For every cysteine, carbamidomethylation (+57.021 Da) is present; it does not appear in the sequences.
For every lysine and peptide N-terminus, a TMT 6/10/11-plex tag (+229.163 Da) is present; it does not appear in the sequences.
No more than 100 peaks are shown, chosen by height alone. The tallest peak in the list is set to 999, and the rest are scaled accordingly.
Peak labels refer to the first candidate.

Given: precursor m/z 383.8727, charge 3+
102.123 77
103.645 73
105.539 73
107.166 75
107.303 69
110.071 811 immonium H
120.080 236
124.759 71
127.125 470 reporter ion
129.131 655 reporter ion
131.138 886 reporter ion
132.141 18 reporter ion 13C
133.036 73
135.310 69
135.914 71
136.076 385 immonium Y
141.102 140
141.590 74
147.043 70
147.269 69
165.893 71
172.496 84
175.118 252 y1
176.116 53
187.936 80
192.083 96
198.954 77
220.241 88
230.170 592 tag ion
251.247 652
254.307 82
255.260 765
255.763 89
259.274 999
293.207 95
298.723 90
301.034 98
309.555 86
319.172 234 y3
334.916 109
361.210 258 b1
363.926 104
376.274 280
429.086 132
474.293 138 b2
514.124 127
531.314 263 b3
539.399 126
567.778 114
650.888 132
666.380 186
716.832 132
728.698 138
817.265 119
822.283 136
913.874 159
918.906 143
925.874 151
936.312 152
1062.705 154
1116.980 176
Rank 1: MIGYHSGR
ID confidence: high, 85%
Modifications: only the fixed ones | Elemental formula: C47[13C]4H81N14[15N]O13S | Mass error: -0.1 ppm | Share of listed intensity explained: 40% | Backbone bonds with an ion: 5 of 7 | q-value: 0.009 | Protein match: Neurotrypsin (MGAL_10B004920, A0A8B6GBY5) | Residues: 844-851 | Neutral mass: 1148.596 Da | Order not fixed by the main ion series: Y4-H5, S6-G7

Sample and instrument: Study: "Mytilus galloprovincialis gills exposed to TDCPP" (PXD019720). The sample derives from Mytilus galloprovincialis. Experimental condition: run type: fraction series; material: gills; mixed conditions: control, solvent control (acetone) and TDCPP 10 µg/L at 7 and 28 days; extract: high pH reversed-phase peptide fraction; fraction: fraction 6. Digestion: trypsin. Spectra from LTQ Orbitrap Elite.